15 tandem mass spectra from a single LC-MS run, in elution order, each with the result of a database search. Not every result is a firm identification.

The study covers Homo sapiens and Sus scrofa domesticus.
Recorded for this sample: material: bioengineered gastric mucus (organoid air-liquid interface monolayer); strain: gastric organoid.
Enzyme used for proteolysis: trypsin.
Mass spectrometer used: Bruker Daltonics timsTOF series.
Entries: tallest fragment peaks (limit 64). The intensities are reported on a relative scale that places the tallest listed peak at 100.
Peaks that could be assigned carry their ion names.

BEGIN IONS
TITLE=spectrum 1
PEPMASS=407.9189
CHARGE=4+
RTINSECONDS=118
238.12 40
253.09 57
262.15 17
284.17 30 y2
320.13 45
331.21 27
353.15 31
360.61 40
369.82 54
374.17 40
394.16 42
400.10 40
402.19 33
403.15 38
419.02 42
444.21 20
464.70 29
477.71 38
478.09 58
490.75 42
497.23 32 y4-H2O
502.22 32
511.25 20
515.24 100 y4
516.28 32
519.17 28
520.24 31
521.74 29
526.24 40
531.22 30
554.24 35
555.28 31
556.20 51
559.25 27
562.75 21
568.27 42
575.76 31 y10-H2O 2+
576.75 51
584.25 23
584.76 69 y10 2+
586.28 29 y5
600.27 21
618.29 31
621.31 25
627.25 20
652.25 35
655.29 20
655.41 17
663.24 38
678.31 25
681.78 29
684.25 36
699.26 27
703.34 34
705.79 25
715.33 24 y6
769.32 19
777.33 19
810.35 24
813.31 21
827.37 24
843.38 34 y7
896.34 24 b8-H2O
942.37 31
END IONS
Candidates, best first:
#1 ETDDTSHQEAAC(+57.02)HK	very likely
Calculated monoisotopic mass: 1627.6533 Da; Precursor neutral mass: 1627.646 Da

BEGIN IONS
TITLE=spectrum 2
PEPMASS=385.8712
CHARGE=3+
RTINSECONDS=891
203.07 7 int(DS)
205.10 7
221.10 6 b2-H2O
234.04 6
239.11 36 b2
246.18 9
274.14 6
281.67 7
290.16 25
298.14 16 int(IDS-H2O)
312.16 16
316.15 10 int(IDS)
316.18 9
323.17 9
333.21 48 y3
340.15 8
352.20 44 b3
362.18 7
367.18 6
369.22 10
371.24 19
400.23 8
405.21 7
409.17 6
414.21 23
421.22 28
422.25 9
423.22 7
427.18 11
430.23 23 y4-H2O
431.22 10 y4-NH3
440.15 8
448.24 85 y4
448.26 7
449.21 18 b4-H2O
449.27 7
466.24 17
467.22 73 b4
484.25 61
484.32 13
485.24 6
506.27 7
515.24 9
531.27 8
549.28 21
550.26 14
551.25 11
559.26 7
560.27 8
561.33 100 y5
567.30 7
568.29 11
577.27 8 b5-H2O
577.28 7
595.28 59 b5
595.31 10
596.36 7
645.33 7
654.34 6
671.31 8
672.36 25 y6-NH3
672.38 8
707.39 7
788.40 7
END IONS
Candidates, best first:
#1 HTLN(+0.98)QIDSVK	very likely
#2 HTLNQ(+0.98)IDSVK	long shot
Too few site-determining ions to place the modification firmly.
Calculated monoisotopic mass: 1154.5932 Da; Precursor neutral mass: 1154.592 Da

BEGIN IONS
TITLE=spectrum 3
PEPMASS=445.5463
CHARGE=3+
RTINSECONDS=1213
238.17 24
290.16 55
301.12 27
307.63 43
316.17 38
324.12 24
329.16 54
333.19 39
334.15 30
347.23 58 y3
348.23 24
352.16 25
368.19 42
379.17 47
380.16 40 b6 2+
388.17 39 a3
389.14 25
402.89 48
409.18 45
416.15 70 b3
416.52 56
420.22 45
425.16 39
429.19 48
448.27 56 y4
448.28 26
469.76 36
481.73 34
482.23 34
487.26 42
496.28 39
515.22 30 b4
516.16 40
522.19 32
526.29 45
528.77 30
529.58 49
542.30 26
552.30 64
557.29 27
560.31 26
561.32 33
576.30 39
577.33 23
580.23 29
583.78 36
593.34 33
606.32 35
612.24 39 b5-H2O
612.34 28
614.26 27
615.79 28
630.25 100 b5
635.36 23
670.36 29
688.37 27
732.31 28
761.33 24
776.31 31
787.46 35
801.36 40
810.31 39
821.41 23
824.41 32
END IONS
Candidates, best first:
#1 DFH(+15.99)VDEQTTVK	toss-up
Precursor neutral mass: 1333.617 Da

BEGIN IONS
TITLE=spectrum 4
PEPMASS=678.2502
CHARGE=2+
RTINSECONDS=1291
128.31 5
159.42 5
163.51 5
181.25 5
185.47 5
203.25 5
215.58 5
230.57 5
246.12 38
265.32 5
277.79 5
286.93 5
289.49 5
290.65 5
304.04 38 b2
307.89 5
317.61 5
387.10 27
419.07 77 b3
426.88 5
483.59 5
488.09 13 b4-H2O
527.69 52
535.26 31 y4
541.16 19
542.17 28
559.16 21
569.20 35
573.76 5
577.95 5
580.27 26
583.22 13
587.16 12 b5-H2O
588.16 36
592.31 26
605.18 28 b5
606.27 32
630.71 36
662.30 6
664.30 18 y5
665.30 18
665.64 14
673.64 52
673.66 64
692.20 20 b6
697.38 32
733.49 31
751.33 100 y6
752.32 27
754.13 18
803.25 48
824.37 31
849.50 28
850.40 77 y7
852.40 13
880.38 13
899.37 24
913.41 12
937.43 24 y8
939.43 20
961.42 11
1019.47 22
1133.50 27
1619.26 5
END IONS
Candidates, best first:
#1 C(+39.99)C(+57.02)DSVSEDC(+57.02)IK	very likely
Calculated monoisotopic mass: 1354.4839 Da; Precursor neutral mass: 1354.486 Da

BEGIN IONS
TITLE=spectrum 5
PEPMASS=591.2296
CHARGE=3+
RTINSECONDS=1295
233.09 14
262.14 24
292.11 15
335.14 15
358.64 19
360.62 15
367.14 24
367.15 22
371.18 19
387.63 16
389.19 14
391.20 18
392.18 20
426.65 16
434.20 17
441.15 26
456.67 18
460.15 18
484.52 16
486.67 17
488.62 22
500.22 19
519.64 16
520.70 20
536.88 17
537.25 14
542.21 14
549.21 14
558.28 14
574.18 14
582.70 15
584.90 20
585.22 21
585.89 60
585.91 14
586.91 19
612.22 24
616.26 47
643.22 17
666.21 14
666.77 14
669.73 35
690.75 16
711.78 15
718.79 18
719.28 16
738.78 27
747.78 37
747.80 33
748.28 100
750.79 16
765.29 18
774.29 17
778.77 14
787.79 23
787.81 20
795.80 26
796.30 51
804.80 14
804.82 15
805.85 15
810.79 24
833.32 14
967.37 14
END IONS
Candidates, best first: none found
Precursor neutral mass: 1770.667 Da

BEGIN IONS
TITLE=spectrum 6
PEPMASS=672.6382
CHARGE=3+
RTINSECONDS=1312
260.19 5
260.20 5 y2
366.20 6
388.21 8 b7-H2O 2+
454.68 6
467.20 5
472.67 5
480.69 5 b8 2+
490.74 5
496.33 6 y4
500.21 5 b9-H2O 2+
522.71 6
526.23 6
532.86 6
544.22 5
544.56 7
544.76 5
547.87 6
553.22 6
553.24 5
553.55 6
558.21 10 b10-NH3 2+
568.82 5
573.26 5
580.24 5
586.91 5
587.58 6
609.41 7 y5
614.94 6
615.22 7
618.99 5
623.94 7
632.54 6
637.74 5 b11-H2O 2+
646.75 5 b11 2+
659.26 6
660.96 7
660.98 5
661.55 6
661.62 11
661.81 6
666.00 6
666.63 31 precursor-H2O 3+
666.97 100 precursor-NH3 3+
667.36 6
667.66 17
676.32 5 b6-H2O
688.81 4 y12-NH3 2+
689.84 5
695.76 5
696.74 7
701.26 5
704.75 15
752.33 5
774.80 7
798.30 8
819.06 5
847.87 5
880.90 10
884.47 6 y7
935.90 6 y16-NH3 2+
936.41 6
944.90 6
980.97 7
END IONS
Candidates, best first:
#1 QQTQHAVEGDC(+57.02)DIHVLK and a calcium ion in place of two protons (+37.947 Da), position not fixed by the fragments	long shot
Precursor neutral mass: 2014.893 Da

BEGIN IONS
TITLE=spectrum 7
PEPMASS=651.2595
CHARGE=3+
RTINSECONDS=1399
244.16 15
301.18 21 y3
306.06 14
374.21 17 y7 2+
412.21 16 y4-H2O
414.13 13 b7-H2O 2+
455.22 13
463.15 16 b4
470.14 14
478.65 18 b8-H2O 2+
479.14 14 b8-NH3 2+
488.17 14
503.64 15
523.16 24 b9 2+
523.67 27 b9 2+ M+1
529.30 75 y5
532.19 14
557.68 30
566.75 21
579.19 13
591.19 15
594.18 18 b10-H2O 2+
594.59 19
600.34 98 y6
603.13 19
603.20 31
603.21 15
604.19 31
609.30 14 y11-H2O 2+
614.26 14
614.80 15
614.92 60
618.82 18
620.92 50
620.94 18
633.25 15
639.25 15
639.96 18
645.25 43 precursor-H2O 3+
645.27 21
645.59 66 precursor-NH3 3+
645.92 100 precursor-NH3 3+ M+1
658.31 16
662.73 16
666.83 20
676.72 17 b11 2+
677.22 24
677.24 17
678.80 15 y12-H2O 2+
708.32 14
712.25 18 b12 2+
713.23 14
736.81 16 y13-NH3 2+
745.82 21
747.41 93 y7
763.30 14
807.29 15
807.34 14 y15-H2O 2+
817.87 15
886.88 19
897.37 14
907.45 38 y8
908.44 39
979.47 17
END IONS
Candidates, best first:
#1 C(+57.02)C(+57.02)AADDKEAC(+57.02)FAVEGPK with an aluminium ion in place of three protons (+23.958 Da); the site is not settled	toss-up
Precursor neutral mass: 1950.757 Da

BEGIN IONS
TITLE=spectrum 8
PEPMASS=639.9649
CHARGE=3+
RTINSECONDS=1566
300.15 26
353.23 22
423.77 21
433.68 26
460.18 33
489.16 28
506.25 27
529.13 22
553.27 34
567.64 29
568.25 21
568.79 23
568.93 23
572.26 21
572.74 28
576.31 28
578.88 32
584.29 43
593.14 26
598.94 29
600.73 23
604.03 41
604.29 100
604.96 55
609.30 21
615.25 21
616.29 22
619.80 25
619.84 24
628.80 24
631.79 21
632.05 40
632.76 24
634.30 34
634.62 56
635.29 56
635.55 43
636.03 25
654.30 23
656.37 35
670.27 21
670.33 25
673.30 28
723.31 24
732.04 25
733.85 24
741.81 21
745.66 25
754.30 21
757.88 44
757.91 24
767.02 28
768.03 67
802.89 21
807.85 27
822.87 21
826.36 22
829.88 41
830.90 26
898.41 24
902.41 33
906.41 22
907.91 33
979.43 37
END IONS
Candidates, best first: no confident match
Precursor neutral mass: 1916.873 Da

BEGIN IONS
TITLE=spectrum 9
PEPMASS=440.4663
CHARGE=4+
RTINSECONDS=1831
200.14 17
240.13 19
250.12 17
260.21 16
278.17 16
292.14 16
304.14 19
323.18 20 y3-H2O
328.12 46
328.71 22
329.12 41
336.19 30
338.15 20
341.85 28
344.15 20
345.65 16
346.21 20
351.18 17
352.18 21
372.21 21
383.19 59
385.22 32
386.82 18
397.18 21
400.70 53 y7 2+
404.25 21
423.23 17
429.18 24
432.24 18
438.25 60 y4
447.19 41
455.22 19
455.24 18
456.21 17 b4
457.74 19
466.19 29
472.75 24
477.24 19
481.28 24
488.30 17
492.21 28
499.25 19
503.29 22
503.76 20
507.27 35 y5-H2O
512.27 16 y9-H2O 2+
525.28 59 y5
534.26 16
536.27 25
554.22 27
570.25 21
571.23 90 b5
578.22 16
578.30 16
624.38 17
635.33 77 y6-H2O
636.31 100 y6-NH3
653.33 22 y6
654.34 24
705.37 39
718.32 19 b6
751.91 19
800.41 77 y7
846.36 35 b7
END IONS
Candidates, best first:
#1 DKPDN(+0.98)FQLFQSPHGK	very likely
#2 DKPDNFQ(+0.98)LFQSPHGK	long shot
Too few site-determining ions to place the modification firmly.
Calculated monoisotopic mass: 1757.8373 Da; Precursor neutral mass: 1757.836 Da

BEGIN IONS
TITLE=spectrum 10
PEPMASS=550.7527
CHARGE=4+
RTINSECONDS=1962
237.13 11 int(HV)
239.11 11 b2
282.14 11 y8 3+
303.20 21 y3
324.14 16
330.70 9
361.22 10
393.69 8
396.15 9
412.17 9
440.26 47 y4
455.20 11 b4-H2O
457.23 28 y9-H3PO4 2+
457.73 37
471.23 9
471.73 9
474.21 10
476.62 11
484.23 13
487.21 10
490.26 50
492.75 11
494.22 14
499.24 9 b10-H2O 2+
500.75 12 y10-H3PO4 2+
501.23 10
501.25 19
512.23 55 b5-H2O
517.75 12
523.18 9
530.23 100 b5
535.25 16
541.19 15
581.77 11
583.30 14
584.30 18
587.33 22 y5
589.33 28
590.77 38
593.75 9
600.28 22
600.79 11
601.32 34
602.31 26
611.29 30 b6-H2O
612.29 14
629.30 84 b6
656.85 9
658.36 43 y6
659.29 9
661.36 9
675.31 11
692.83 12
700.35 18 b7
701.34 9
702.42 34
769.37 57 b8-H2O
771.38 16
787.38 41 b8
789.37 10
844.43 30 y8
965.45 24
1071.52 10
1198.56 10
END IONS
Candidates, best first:
#1 HTFSGVASVESSS(+79.97)GEAFHVGK	very likely
#2 HTFSGVASVESS(+79.97)SGEAFHVGK	long shot
Too few site-determining ions to place the modification firmly.
Calculated monoisotopic mass: 2198.9634 Da; Precursor neutral mass: 2198.982 Da

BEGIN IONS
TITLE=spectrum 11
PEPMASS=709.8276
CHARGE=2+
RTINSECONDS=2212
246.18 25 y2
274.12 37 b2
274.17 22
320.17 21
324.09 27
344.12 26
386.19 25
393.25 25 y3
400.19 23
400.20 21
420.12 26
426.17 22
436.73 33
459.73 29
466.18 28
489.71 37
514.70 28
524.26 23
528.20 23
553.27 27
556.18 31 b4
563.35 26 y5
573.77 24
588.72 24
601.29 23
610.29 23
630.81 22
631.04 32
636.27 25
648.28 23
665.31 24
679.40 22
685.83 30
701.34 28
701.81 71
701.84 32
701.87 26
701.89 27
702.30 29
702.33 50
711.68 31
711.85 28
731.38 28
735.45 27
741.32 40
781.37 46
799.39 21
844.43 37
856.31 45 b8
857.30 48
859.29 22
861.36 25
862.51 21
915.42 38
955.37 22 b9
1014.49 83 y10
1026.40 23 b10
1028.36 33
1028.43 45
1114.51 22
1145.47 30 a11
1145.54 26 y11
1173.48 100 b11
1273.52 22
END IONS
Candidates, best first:
#1 C(+57.02)LMEGAGDVAFVK + a sodium ion in place of a proton (+21.982 Da) (site open)	very likely
Precursor neutral mass: 1417.641 Da

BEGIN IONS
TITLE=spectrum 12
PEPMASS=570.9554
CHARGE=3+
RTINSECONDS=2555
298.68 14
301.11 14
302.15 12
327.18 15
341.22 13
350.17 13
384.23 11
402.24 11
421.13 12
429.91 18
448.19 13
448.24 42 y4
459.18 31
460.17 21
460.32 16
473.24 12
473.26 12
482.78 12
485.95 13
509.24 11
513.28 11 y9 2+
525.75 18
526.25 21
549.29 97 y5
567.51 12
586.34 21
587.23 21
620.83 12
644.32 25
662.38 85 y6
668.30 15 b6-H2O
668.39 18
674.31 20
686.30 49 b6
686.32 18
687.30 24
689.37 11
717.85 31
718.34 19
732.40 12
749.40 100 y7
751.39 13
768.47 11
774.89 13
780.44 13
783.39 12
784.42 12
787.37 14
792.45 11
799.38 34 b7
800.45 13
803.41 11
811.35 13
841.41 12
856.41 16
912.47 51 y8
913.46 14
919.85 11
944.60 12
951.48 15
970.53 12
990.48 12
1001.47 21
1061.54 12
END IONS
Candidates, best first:
#1 VQN(+0.98)DIDIYSLTVDSK	toss-up
#2 VQ(+0.98)NDIDIYSLTVDSK	long shot
Too few site-determining ions to place the modification firmly.
Precursor neutral mass: 1709.844 Da

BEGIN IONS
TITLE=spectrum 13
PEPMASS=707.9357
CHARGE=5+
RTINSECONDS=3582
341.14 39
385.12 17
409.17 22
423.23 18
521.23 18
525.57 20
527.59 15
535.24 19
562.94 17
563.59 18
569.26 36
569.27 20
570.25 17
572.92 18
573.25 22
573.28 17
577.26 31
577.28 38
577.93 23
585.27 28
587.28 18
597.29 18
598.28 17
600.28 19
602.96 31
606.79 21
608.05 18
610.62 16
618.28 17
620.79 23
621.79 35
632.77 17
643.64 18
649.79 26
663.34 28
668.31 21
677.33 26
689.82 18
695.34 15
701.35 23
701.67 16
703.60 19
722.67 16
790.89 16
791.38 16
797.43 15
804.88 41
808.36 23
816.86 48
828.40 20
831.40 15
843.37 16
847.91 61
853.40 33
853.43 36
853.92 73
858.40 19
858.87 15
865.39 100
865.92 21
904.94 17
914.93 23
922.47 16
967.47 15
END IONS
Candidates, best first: no peptide assigned
Precursor neutral mass: 3534.642 Da

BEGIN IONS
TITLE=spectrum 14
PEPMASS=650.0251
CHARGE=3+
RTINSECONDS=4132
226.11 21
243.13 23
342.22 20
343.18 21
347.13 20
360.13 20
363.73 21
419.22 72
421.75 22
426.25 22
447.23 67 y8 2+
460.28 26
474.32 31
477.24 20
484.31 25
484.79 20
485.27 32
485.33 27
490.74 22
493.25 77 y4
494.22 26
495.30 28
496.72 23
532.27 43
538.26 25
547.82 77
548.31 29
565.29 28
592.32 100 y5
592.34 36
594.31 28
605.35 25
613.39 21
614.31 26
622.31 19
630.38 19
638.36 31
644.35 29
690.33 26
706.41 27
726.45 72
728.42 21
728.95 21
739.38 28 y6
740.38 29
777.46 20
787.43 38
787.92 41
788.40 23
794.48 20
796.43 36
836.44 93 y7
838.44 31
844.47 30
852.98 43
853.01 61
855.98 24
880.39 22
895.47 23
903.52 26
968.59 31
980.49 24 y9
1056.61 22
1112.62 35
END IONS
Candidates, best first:
#1 ENVLRILESGPFVSC(+57.02)VK selected as M+1	likely
Precursor neutral mass: 1947.053 Da (M+1 peak)

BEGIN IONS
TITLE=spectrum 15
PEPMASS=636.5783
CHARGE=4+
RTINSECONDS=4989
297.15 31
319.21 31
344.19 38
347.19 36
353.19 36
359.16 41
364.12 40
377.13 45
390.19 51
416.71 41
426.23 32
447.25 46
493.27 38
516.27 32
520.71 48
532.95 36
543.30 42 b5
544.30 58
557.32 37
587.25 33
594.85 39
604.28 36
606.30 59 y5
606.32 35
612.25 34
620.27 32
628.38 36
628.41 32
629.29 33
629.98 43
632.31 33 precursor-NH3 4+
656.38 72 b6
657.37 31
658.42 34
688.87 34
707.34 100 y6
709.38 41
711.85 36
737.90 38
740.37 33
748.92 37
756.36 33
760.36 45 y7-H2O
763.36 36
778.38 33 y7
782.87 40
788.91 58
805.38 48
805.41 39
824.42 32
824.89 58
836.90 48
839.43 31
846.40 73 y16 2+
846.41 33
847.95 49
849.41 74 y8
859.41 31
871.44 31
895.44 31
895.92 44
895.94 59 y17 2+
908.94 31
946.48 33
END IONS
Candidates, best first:
#1 AQFVPLPVSVSVEFAVAATDC(+57.02)IAK plus an aluminium ion in place of three protons (+23.958 Da), site not determined	toss-up
Precursor neutral mass: 2542.284 Da